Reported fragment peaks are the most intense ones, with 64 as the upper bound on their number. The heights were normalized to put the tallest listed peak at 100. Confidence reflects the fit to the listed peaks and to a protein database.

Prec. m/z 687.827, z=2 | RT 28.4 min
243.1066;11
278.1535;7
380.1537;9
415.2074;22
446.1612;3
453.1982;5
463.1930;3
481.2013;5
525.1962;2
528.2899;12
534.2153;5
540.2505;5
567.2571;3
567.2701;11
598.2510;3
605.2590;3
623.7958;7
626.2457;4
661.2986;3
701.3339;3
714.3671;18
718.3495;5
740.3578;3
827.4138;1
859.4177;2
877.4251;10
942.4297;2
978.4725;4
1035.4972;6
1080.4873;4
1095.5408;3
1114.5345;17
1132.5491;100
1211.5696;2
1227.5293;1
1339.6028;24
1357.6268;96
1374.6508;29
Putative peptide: QNPGTYWIHMK
Reliability: 0.99
Competing matches: -
PTMs: none; Chemical formula: C63H91N17O16S; Calculated mass: 1373.6550 Da; Explained intensity: 60%
Peaks accounted for: {"y2 +MK": 278.1535, "y3 +H": 415.2074, "y4 +I": 528.2899, "y5 +W": 714.3671, "y6 +Y": 877.4251, "y7 +T": 978.4725, "y8 +G": 1035.4972, "y9 +P": 1132.5491, "y10²⁺ +N": 623.7958, "b2 +QN": 243.1066, "y9-H2O": 1114.5345, "b4-NH3": 380.1537, "b5-NH3": 481.2013, "b8-H2O": 942.4297, "b9-NH3": 1080.4873, "b9-H2O²⁺": 540.2505, "prec": 1374.6508, "internal PGTYWI": 718.3495}

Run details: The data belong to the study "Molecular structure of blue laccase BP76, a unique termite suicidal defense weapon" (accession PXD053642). The analysed material came from Neocapritermes taracua. Recorded for this sample: material: purified blue laccase BP76 protein; extract: LysC and trypsin digest. Proteolysis was carried out with trypsin. Run on timsTOF SCP.